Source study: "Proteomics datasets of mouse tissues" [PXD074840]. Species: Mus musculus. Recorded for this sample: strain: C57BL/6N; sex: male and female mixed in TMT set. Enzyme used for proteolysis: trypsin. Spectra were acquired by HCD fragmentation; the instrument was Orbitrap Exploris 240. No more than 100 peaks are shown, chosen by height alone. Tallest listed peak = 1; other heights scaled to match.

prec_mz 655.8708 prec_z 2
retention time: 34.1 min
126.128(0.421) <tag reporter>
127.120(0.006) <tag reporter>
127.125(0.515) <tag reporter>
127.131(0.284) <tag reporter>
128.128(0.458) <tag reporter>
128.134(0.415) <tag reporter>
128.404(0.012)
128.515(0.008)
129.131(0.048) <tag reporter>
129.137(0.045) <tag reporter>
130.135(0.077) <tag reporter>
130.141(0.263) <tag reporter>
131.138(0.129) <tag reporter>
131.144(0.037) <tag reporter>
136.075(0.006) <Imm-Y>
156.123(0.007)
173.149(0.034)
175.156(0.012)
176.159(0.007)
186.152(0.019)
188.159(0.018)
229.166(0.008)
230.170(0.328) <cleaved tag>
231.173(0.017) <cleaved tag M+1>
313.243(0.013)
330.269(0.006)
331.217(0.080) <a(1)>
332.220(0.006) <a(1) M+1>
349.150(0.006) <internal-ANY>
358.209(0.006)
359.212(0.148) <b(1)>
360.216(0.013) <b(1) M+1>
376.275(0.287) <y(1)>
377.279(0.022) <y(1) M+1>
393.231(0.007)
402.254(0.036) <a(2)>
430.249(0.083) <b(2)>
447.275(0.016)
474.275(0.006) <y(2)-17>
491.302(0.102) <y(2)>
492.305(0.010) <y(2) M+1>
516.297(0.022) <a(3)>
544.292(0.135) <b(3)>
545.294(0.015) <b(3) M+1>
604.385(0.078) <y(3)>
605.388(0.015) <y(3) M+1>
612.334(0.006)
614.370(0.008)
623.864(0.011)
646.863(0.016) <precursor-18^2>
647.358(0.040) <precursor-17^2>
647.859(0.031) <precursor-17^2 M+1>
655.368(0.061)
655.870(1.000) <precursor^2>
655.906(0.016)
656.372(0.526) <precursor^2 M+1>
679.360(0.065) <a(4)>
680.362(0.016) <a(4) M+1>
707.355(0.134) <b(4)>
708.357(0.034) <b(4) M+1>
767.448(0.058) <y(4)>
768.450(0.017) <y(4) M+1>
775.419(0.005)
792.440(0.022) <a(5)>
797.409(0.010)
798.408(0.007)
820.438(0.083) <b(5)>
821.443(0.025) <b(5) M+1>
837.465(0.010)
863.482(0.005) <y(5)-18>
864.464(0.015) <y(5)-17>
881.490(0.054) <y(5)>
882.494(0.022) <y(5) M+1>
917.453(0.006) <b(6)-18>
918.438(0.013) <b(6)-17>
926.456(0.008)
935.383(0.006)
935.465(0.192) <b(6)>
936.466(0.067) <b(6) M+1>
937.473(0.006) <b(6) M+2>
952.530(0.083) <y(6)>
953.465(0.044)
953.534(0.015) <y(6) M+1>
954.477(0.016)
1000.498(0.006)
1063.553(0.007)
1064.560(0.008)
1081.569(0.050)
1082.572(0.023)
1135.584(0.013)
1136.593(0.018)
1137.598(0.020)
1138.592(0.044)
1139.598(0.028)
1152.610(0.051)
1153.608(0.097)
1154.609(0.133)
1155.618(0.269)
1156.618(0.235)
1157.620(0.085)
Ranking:
1. [TMT6plex]-EANYIDK[TMT6plex], 99%
Molecular formula: C53[13C]8H97N11[15N]2O18; Calculated mass: 1309.7284 Da; Precursor error: -1.0 ppm; Intensity explained: 82%; Bonds covered: 6 of 6; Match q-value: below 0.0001; From protein: Quinone oxidoreductase (Cryz, P47199); Protein positions: 202-208; Organism: Mus musculus; Measured neutral mass: 1309.727 Da; Residues the ladder does not order: none